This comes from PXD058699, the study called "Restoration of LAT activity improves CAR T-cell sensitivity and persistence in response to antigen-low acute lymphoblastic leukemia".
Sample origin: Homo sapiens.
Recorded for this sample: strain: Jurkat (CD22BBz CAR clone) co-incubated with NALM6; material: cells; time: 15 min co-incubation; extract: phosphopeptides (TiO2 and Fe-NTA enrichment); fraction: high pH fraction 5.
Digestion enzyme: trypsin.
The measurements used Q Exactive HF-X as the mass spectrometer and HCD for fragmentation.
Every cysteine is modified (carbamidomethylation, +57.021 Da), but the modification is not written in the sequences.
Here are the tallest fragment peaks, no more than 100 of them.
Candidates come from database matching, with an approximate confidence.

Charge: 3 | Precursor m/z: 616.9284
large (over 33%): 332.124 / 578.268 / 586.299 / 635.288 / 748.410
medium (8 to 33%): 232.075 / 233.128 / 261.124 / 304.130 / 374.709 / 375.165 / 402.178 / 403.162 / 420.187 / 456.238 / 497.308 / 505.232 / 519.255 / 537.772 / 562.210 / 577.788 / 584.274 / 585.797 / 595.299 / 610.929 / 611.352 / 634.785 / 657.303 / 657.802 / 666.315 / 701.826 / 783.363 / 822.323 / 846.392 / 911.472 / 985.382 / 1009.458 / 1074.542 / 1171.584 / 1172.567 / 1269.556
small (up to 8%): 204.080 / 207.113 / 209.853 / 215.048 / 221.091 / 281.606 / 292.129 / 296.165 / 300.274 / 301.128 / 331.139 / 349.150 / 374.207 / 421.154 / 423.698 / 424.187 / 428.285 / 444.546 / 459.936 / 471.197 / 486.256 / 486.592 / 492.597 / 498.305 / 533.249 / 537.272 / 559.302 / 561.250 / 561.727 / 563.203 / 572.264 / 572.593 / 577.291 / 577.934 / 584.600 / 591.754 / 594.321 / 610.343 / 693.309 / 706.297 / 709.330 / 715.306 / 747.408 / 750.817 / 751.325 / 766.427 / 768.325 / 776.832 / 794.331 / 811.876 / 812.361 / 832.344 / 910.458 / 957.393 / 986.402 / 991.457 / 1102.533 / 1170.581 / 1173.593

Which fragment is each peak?
586.299 = y9-H3PO4++; 332.124 = b3-NH3; 578.268 = y4-NH3; 635.288 = y9++; 748.410 = y6-H3PO4; 611.352 = y5-H3PO4; 911.472 = y7-H3PO4; 666.315 = y10-H3PO4++; 403.162 = b4-NH3; 562.210 = b5-H2O; 1171.584 = y9-H3PO4; 233.128 = PY-CO internal; 261.124 = PY internal; 456.238 = y7-H3PO4++; 374.709 = y6-H3PO4++; 610.929 = parent-H2O+++; 701.826 = y11-H3PO4++; 822.323 = b7-H2O; 537.772 = y8-H3PO4++; 985.382 = b8-H2O; 497.308 = y4-H3PO4; 1074.542 = y8-H3PO4; 783.363 = y12-H3PO4++; 846.392 = y6; 584.274 = parent-H3PO4+++; 1009.458 = y7; 420.187 = b4; 1269.556 = y9; 402.178 = b4-H2O; 505.232 = y7++; 232.075 = AC internal; 428.285 = y3; 811.876 = y13-H3PO4++; 706.297 = y10-H2O++; 349.150 = b3; 296.165 = y2; 204.080 = AC-CO internal; 421.154 = CPY internal; 423.698 = y6++; 991.457 = y7-H2O; 715.306 = y10++; 331.139 = b3-H2O; 561.250 = PYYH internal; 563.203 = b5-NH3; 424.187 = PYY internal; 301.128 = YH internal; 292.129 = GYA internal; 709.330 = y5; 561.727 = b9-H2O++; 832.344 = y12++; 751.325 = y11++ isotope; 750.817 = y11++; 221.091 = GY internal

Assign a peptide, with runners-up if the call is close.
1. QGYACPYYHNS(+79.97)K(+4.03)DR(+6.02) - firm, 99%

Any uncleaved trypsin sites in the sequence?
Zero missed sites.

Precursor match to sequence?
The calculated m/z is 616.9305, so the error is -3.3 ppm.